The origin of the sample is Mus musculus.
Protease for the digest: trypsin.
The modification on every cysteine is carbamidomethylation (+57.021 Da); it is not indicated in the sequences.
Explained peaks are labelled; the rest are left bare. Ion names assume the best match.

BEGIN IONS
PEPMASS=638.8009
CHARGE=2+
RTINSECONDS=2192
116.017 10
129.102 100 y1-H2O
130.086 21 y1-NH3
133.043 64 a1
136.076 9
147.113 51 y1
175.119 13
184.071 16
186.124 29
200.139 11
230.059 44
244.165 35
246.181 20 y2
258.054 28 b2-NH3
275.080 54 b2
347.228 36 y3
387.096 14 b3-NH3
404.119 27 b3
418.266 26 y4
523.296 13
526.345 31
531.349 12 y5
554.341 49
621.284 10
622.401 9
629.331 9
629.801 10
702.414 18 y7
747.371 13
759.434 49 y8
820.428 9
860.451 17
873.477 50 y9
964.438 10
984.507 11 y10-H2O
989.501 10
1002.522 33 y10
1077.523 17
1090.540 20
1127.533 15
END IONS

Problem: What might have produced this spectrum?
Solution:
1) CNENGGNLATVK (very strong)

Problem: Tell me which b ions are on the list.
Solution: b2 and b3.

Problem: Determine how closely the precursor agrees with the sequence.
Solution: The theoretical value, m/z 638.8012, yields a relative error of -0.4 ppm.

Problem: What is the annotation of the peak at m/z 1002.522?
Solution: The signal at m/z 1002.522 corresponds to y10, namely the last 10 residues (ENGGNLATVK), charge 1+.

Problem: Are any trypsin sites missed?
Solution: No missed cleavages.